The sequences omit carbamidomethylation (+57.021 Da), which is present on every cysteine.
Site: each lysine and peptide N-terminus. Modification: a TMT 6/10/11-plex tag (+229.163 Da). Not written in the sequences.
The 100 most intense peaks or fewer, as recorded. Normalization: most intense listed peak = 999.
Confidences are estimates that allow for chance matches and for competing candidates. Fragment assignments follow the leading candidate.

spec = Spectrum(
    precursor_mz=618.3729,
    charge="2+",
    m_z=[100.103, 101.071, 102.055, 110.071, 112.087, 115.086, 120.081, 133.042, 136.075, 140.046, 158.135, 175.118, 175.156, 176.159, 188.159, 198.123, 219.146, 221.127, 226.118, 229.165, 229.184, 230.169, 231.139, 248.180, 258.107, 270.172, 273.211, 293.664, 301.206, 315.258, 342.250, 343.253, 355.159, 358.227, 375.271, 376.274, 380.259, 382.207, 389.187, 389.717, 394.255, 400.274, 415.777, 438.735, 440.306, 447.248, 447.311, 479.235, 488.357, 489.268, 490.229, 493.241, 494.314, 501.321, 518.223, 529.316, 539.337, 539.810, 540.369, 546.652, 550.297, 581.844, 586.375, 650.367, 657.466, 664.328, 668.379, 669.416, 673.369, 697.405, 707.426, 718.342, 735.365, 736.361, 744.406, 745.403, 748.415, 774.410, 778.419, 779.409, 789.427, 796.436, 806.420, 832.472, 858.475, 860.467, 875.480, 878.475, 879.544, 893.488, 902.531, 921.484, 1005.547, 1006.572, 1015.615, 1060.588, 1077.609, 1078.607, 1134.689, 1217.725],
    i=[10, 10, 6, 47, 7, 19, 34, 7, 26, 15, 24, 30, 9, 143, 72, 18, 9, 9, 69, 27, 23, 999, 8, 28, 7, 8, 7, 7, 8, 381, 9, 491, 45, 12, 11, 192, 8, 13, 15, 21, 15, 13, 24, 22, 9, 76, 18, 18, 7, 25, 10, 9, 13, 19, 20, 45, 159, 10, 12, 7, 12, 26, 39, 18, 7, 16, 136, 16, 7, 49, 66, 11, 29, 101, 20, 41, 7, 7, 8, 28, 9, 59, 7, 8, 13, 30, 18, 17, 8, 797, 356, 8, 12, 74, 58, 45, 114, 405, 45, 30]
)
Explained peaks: 376.274: y_1, 447.311: y_2, 707.426: y_4, 893.488: y_6, 447.248: y_6(2+), 343.253: b_1, 400.274: b_2, 529.316: b_3, 789.427: b_5, 860.467: b_6, 875.480: y_6-H2O, 438.735: y_6-NH3(2+), 315.258: a_1, 501.321: a_3, 832.472: a_6, 102.055: imm E, 136.075: imm Y, 230.169: whole tag
Top hit: LGEPYAK
Certainty: 0.75

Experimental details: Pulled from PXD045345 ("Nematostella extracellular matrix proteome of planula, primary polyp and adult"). This sample is of Nematostella vectensis origin. Protease: trypsin. Instrument | Q Exactive.